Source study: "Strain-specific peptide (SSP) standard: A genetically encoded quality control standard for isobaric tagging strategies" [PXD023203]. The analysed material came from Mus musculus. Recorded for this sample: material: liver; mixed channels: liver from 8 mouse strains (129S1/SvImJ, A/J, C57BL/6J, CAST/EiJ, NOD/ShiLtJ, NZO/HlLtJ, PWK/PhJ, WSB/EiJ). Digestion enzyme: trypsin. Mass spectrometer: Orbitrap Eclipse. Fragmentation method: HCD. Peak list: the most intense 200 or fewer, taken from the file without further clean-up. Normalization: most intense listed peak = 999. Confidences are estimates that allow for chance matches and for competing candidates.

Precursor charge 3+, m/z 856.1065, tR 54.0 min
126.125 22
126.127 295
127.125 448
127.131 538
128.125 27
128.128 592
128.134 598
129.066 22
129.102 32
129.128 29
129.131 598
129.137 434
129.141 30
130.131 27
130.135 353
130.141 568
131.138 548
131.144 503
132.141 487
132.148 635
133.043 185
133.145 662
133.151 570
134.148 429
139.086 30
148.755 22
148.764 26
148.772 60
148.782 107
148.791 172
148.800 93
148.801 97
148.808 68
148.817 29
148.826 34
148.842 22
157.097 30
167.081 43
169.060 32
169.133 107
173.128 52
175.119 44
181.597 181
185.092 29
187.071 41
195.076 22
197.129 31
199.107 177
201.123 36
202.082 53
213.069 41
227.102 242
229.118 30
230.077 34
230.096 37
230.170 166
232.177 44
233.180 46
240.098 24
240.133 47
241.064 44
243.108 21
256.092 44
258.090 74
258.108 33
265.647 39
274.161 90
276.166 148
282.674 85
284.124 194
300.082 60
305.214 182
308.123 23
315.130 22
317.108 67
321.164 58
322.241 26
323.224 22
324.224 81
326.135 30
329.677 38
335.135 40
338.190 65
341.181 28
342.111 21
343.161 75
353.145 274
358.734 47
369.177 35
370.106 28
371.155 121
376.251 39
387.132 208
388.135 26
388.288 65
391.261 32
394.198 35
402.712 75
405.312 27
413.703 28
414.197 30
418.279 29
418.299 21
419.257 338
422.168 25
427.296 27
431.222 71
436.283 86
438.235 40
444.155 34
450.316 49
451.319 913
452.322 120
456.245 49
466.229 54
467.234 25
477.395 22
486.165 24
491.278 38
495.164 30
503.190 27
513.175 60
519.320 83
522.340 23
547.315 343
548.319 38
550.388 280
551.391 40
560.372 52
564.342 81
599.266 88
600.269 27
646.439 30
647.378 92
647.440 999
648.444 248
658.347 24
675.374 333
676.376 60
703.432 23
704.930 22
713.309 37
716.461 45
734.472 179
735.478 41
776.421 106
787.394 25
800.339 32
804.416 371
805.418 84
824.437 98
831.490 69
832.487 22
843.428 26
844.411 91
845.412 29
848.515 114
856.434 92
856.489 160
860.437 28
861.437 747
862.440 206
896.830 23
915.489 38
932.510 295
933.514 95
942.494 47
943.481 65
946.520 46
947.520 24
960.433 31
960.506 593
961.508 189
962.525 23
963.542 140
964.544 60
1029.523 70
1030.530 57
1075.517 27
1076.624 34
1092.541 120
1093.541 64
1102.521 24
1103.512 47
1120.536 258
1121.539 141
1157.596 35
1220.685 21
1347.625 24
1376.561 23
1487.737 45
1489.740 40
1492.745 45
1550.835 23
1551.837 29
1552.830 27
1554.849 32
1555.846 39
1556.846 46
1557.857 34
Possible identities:
  (+304.21)-NQQEGVC(+57.02)PEGSIDNSPVK(+304.21) (0.99)
Mods: a TMTpro tag on the N-terminus, carbamidomethylation on C7 and a TMTpro tag on K18 | Molecular formula: C95[13C]14H178N26[15N]4O38S | Calculated monoisotopic mass: 2565.2990 Da | Precursor mass error: -0.5 ppm | Explained intensity: 80% | Bonds covered: 15 of 17 | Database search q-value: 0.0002 | From protein: Serotransferrin (Tf, Q921I1) | Position in protein: 344-361 | Taxon: Mus musculus | Measured neutral mass: 2565.298 Da | Stretches of unproven order: P8-E9, G10-S11
Peak assignments:
tag reporter 126.125
tag reporter 126.127
tag reporter 127.125
tag reporter 127.131
tag reporter 128.125
tag reporter 128.128
tag reporter 128.134
internal GV-28 129.102
tag reporter 129.128
tag reporter 129.131
tag reporter 129.137
tag reporter 129.141
tag reporter 130.131
tag reporter 130.135
tag reporter 130.141
tag reporter 131.138
tag reporter 131.144
tag reporter 132.141
tag reporter 132.148
Imm-C(cam) 133.043
tag reporter 133.145
tag reporter 133.151
tag reporter 134.148
internal GV 157.097
internal SP-18 167.081
internal EG-18 169.060
internal PV-28 169.133
internal SI-28 173.128
internal SP 185.092
internal EG 187.071
internal PV 197.129
internal PE-28 199.107
internal SI 201.123
internal NS 202.082
internal PE 227.102
internal ID 229.118
internal DN 230.077
internal C(+57.02)P-28 230.096
internal QE-18 240.098
internal C(+57.02)P 258.090
internal QE 258.108
internal PEG 284.124
tag ion 305.214
internal QEG 315.130
internal DNS 317.108
y3^2 324.224
internal IDN 343.161
y4-18^2 358.734
internal PEGS 371.155
internal C(+57.02)PE 387.132
internal C(+57.02)PE+i 388.135
a1 391.261
internal QEGV 414.197
b1 419.257
internal C(+57.02)PEG 444.155
y1 451.319
y1+i 452.322
a2 519.320
b2 547.315
b2+i 548.319
y2 550.388
y2+i 551.391
internal PEGSID 599.266
internal PEGSID+i 600.269
a3 647.378
y3 647.440
y3+i 648.444
b3-17 658.347
b3 675.374
b3+i 676.376
y4-18 716.461
y4 734.472
y4+i 735.478
a4 776.421
b4-17 787.394
b4 804.416
b4+i 805.418
y5-17 831.490
y5-17+i 832.487
b5-18 843.428
b5-17 844.411
b5-17+i 845.412
y5 848.515
b5 861.437
b5+i 862.440
a6 932.510
a6+i 933.514
b6-18 942.494
b6-17 943.481
y6-17 946.520
y6-17+i 947.520
b6 960.506
b6+i 961.508
y6 963.542
y6+i 964.544
y7 1076.624
a7 1092.541
a7+i 1093.541
b7-18 1102.521
b7-17 1103.512
b7 1120.536
b7+i 1121.539
y9 1220.685